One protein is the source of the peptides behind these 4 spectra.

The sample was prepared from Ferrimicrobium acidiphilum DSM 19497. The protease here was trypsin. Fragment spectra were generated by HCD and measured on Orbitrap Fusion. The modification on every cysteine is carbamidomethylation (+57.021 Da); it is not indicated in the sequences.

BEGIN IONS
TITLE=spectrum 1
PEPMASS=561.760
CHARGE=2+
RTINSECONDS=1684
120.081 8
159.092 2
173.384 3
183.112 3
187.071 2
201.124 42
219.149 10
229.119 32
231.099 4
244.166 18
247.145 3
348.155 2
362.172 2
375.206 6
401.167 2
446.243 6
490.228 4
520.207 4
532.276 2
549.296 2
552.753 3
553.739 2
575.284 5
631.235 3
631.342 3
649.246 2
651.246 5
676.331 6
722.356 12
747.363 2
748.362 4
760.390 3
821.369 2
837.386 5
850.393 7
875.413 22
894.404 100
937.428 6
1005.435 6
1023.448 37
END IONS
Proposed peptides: {"VQ(deam)GDFEAMPK": 0.99}
Explained peaks:
244.166  y2
375.206  y3
446.243  y4
575.284  y5
722.356  y6
837.386  y7
894.404  y8
1023.448  y9
229.119  b2
401.167  b4
1005.435  y9-H2O
201.124  a2
552.753  p-H2O++
187.071  internal Q(deam)G
348.155  internal FEA
120.081  F immonium

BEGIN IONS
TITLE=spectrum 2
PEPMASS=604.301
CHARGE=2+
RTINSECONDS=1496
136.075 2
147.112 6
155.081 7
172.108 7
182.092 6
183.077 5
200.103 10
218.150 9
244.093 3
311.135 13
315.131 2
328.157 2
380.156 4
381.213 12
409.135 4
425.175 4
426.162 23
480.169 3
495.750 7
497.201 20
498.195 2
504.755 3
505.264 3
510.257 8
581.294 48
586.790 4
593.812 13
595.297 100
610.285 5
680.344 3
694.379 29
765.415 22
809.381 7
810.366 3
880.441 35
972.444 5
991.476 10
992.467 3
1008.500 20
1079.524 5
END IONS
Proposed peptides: {"QAQDAIAQ(deam)YAK": 0.99}
Explained peaks:
147.112  y1
218.150  y2
381.213  y3
510.257  y4
581.294  y5
694.379  y6
765.415  y7
880.441  y8
1008.500  y9
504.755  y9++
200.103  b2
328.157  b3
991.476  y9-NH3
495.750  y9-H2O++
182.092  b2-H2O
183.077  b2-NH3
311.135  b3-NH3
425.175  b4-H2O
426.162  b4-NH3
497.201  b5-NH3
610.285  b6-NH3
809.381  b8-H2O
810.366  b8-NH3
972.444  b9-H2O
172.108  a2
595.297  p-H2O++
244.093  internal QD
315.131  internal AQD
136.075  Y immonium

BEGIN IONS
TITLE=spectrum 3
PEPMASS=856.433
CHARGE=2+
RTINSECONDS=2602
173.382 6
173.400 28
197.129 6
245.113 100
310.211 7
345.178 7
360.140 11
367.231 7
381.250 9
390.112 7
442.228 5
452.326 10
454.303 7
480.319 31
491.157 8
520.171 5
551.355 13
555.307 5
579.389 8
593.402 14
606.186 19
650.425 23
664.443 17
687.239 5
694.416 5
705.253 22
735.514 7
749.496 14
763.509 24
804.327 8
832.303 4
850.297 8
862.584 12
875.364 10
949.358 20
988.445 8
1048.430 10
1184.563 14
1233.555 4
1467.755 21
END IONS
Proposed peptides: {"LGIPVIAVVDTNCDPE": 0.99}
Explained peaks:
245.113  y2
360.140  y3
520.171  y4
850.297  y7
949.358  y8
1048.430  y9
381.250  b4
480.319  b5
593.402  b6
664.443  b7
763.509  b8
862.584  b9
1467.755  b14
452.326  a5
735.514  a8
197.129  internal PV
310.211  internal IPV
390.112  internal NCD
491.157  internal DTNC
579.389  internal PVIAVV

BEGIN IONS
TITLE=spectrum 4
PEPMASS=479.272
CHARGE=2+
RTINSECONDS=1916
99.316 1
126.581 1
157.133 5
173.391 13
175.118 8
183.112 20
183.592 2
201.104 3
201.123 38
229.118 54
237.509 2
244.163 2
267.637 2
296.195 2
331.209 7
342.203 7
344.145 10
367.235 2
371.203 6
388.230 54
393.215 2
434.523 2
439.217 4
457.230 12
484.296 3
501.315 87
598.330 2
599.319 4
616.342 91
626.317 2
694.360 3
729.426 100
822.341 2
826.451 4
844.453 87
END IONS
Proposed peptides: {"LDLN(deam)LGGVR": 0.99}
Explained peaks:
175.118  y1
331.209  y3
388.230  y4
501.315  y5
616.342  y6
729.426  y7
844.453  y8
229.118  b2
342.203  b3
457.230  b4
371.203  y4-NH3
599.319  y6-NH3
439.217  b4-H2O
201.123  a2
344.145  internal DLN(deam)

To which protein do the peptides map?
Small ribosomal subunit protein uS2 (rpsB, A0A0D8FWS9).

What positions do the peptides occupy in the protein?
QAQDAIAQYAK (78-88), VQGDFEAMPK (125-134), LDLNLGGVR (147-155), LGIPVIAVVDTNCDPE (182-197).

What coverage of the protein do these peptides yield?
19% (46 of 245 residues).